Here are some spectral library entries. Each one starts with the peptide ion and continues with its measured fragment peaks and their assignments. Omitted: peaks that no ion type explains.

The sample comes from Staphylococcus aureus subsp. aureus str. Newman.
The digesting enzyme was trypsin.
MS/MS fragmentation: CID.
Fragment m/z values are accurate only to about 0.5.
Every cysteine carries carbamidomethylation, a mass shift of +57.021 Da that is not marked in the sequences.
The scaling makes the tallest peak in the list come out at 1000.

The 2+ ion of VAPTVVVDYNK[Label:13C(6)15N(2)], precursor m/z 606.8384
521.77, 1000 y9++
597.66, 117 prec-H2O++
745.44, 94 y6
1042.63, 71 y9
450.34, 37 b5-H2O
468.25, 35 b5
567.35, 33 b6
547.30, 31 y4
646.38, 29 y5
844.56, 28 y7
557.28, 24 y10++
666.49, 20 b7
432.27, 12 y3
548.47, 11 y4 isotope
Match confidence: confident

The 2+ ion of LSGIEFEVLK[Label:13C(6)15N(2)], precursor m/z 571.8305
772.48, 1000 y6
942.60, 960 y8
562.76, 658 prec-H2O++
643.44, 348 y5
1029.63, 334 y9
343.24, 266 a4
201.04, 158 b2
885.59, 117 y7
500.32, 109 b5
515.23, 103 y9++
240.14, 100 b3-H2O
371.21, 87 b4
496.40, 81 y4
875.50, 66 b8
988.57, 66 b9
268.23, 48 y2
1011.63, 48 y9-H2O
173.08, 33 a2
754.51, 28 y6-H2O
367.28, 27 y3
Match confidence: confident

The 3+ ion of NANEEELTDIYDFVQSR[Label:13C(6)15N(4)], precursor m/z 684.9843
924.47, 1000 y7
761.48, 966 y6
1016.54, 601 b9
646.54, 539 y5 or b11++
499.31, 528 y4
827.74, 452 b14++
400.23, 412 y3
1129.50, 408 b10
565.36, 293 b10++
925.47, 292 y7 isotope
1017.51, 259 b9 isotope
1130.52, 234 b10 isotope
800.35, 200 b7
777.79, 199 b13++
762.40, 186 y6 isotope
901.31, 180 b8
907.51, 169 y7-NH3
462.80, 162 y7++
1407.54, 145 b12
272.22, 142 y2
558.21, 138 b5
1408.68, 112 b12 isotope
743.43, 111 y6-H2O
891.61, 108 b15++
576.68, 103 y9++
769.07, 100 b13-H2O++
382.29, 99 y3-H2O
500.26, 97 y4 isotope
926.13, 94 b16-H2O++ or y15-NH3++
627.57, 88 y10++
519.75, 77 y8++
704.39, 71 b12++
783.47, 69 b7-NH3
Match confidence: confident

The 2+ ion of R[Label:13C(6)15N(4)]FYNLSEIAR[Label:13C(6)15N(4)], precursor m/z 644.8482
635.88, 1000 prec-H2O++
920.49, 246 b7
1122.66, 138 y9
1104.60, 120 b9
369.25, 108 y3
1033.54, 76 b8
921.62, 70 b7 isotope
975.56, 68 y8
1105.71, 49 b9 isotope
1076.63, 47 a9
704.45, 44 b5
1123.67, 44 y9 isotope
286.17, 44 a2
585.37, 43 y5
591.35, 40 b4
1034.63, 37 b8 isotope
812.58, 35 y7
791.40, 34 b6
902.54, 32 b7-H2O
976.57, 26 y8 isotope
1015.58, 26 b8-H2O
Match confidence: confident